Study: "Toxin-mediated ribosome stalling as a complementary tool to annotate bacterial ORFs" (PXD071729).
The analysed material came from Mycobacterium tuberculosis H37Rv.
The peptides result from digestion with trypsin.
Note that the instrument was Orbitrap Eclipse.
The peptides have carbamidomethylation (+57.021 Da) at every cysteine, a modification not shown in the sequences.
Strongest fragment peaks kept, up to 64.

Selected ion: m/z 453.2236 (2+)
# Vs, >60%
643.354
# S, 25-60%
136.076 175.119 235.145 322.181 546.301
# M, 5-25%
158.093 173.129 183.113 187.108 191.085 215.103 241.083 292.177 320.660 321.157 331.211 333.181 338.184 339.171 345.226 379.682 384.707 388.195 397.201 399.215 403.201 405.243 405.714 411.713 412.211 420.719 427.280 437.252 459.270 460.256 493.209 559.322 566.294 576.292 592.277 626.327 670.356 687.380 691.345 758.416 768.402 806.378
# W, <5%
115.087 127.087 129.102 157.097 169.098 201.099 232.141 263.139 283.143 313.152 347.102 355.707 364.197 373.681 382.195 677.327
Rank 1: VDVVCADK, good, 90%
Molecular formula: C37H64N10O14S
Share of listed intensity explained: 9%
Order not shown by the fragments: A6-K8
Marked peaks: y1-H2O = 129.102, a2 = 187.108, b2 = 215.103, y3 = 333.181, y4 = 493.209, y5 = 592.277, y6 = 691.345, y7 = 806.378
Probable co-eluting peptide: VYPSQVGR (2+, m/z 453.25): y1 = 175.119, y2 = 232.141, b2 = 263.139, y3 = 331.211, y4 = 459.270, y5 = 546.301, y6 = 643.354